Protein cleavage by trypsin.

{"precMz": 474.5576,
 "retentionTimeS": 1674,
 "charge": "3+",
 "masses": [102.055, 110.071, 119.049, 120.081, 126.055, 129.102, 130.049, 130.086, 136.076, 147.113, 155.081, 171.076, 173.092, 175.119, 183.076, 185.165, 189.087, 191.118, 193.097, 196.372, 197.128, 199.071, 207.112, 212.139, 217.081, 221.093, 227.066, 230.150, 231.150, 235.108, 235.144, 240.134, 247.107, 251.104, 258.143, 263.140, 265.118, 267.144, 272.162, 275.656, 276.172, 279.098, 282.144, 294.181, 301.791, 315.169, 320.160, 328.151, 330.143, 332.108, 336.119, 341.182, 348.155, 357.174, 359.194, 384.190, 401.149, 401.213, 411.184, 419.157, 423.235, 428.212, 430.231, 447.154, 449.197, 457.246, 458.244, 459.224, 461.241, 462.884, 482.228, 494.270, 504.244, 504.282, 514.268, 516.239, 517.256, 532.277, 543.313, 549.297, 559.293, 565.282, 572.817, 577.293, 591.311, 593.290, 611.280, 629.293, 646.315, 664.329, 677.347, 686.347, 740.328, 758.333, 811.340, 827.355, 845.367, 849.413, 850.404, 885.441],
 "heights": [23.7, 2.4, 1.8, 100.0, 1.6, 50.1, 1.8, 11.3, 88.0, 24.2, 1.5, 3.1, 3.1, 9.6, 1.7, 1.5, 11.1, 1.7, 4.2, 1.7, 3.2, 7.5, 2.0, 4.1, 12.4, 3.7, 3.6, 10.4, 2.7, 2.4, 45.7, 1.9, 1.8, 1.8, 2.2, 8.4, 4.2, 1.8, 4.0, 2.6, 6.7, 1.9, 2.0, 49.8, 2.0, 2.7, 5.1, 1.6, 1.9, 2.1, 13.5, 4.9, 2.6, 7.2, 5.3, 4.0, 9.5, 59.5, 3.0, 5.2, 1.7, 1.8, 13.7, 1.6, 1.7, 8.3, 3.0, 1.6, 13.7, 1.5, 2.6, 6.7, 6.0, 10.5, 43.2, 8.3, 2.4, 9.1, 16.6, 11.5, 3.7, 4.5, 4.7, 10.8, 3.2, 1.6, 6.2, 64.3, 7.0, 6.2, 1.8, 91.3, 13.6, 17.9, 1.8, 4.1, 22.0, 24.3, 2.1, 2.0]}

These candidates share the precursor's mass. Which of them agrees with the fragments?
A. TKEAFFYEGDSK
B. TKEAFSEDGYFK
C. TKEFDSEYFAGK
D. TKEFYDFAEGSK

Candidate B: TKEAFSEDGYFK.

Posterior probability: 99%
Assigned peaks: 120.081: imm. F; 136.076: imm. Y; 629.293: y5; 129.102: y1-18; 294.181: y2; 514.268: y4; 147.113: y1; 102.055: imm. E; 845.367: y7; 758.333: y6; 430.231: b4; 740.328: y6-18; 336.119: int. DGY; 217.081: int. SE; 130.086: y1-17; 189.087: int. SE-28; 577.293: b5; 230.150: b2; 457.246: y3; 199.071: int. SE-18; 646.315: b6-18; 276.172: y2-18; 611.280: y5-18; 664.329: b6; 359.194: b3; 341.182: b3-18; 193.097: int. GY-28; 212.139: b2-18; 827.355: y7-18; 221.093: int. GY; 559.293: b5-18; 348.155: int. EAF; 235.108: int. FS; 258.143: int. KE; 332.108: int. SED; 207.112: int. FS-28; 330.143: int. EAF-18; 240.134: int. KE-18